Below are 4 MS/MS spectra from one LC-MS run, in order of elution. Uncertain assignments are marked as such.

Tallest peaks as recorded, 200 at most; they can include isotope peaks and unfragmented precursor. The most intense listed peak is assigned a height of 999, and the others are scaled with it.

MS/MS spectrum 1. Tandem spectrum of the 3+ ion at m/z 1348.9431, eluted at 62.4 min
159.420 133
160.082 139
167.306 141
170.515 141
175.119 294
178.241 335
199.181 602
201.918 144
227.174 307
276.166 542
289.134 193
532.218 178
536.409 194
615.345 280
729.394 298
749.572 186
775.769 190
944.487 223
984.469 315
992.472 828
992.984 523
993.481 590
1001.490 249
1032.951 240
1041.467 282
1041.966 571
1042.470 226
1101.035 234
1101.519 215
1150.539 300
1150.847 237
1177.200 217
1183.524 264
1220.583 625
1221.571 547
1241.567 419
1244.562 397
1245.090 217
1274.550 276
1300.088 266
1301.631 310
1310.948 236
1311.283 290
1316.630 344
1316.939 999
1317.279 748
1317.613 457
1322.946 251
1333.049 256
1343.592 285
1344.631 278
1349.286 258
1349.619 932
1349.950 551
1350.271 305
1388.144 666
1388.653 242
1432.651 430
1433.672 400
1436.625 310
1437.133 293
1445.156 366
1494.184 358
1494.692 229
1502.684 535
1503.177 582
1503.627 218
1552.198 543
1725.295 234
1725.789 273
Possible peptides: {"IISANGC[Carbamidomethyl]KVDN[Deamidated]SSLTGESEPQT[Phospho]RSPDFTNENPLETR": 0.65, "IISANGC[Carbamidomethyl]KVDNSSLTGESEPQT[Phospho]RSPDFTN[Deamidated]ENPLETR": 0.10, "IISANGC[Carbamidomethyl]KVDNSSLTGESEPQ[Deamidated]T[Phospho]RSPDFTNENPLETR": 0.05}
Peaks accounted for under the best match: 175.119 = y1; 199.181 = a2; 227.174 = b2; 276.166 = y2; 615.345 = y5; 729.394 = y6; 992.472 = y17-H3PO4^2+; 1032.951 = y17-NH3^2+; 1041.467 = y17^2+; 1041.966 = y17^2+ iso1; 1042.470 = y17^2+ iso2; 1220.583 = y10; 1432.651 = y12; 1436.625 = y25^2+; 1437.133 = y25^2+ iso1; 1445.156 = y26-H3PO4^2+; 1502.684 = y13-NH3; 1552.198 = y28-H3PO4^2+

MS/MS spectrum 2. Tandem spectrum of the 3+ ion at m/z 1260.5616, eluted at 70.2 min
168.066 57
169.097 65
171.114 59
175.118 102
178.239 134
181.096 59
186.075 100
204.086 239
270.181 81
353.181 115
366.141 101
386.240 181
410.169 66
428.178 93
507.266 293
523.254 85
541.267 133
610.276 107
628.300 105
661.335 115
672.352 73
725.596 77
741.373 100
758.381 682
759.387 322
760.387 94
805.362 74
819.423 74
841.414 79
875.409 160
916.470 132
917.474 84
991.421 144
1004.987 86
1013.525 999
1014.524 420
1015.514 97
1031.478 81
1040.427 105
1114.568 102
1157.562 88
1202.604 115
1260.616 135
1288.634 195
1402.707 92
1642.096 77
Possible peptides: unassigned

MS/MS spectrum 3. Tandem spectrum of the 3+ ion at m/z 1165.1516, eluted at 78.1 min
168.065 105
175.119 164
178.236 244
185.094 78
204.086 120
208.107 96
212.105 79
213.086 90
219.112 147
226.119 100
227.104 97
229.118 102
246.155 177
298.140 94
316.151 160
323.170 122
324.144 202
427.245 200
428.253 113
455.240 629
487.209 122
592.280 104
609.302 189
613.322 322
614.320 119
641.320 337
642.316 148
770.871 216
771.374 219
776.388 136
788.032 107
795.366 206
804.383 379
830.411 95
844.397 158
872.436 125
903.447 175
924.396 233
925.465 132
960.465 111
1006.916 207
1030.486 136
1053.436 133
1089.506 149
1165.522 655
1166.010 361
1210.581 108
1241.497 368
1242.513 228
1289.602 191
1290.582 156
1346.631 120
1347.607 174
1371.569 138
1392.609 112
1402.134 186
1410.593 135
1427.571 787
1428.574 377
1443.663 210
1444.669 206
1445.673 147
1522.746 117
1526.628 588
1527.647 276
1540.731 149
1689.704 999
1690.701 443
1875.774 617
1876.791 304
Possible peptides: {"LDSMESSETSC[Carbamidomethyl]RDLSSS[Phospho]PPGPYGQEMYVFR with an M+1 precursor": 0.30, "LDSMES[Phospho]SETSC[Carbamidomethyl]RDLSSSPPGPYGQEMYVFR with an M+1 precursor": 0.15, "LDSMESS[Phospho]ETSC[Carbamidomethyl]RDLSSSPPGPYGQEMYVFR with an M+1 precursor": 0.10, "LDSMESSETSC[Carbamidomethyl]RDLS[Phospho]SSPPGPYGQEMYVFR with an M+1 precursor": 0.10}
Peaks accounted for under the best match: 175.119 = y1; 229.118 = b2; 298.140 = b3-H2O; 316.151 = b3; 770.871 = y13^2+; 771.374 = y13^2+ iso1; 844.397 = y6; 1053.436 = b20-H3PO4^2+; 1289.602 = y10; 1346.631 = y11; 1443.663 = y12; 1444.669 = y12 iso1; 1445.673 = y12 iso2; 1522.746 = y13-H2O; 1540.731 = y13; 1689.704 = y14-H2O; 1690.701 = y14-H2O iso1

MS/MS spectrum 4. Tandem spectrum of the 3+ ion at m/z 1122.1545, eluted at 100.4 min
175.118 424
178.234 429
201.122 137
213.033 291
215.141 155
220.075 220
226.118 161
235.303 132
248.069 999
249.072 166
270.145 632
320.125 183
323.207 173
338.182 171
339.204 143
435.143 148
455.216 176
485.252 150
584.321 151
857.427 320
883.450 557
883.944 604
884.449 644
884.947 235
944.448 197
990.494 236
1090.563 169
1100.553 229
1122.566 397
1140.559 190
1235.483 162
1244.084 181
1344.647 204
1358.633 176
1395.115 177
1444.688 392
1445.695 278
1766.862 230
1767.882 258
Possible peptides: {"SC[Carbamidomethyl]LT[Phospho]N[Deamidated]GFDVFEC[Carbamidomethyl]SPPKTENELLQMFYR with an M+1 precursor": 0.30, "SC[Carbamidomethyl]LTNGFDVFEC[Carbamidomethyl]S[Phospho]PPKTENELLQMFYR with an M+2 precursor": 0.20}
Peaks accounted for under the best match: 175.118 = y1; 220.075 = a2; 248.069 = b2; 249.072 = b2 iso1; 320.125 = internal N[Deamidated]GF; 323.207 = internal PPK; 338.182 = y2; 485.252 = y3; 857.427 = y6; 883.450 = y14^2+; 883.944 = y14^2+ iso1; 884.449 = y14^2+ iso2; 884.947 = y14^2+ iso3

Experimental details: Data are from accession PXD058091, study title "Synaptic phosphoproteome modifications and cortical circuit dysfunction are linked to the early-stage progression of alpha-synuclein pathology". The sample was sourced from Mus musculus. Conditions of this sample: strain: C57; material: sensorimotor cortex homogenate; treatment: alpha-synuclein preformed fibrils; time: 3 months post-injection; extract: phosphopeptide enrichment (PolyMAC). Proteins were subjected to digestion with trypsin. Fragment spectra were generated by HCD and measured on Orbitrap Fusion Lumos.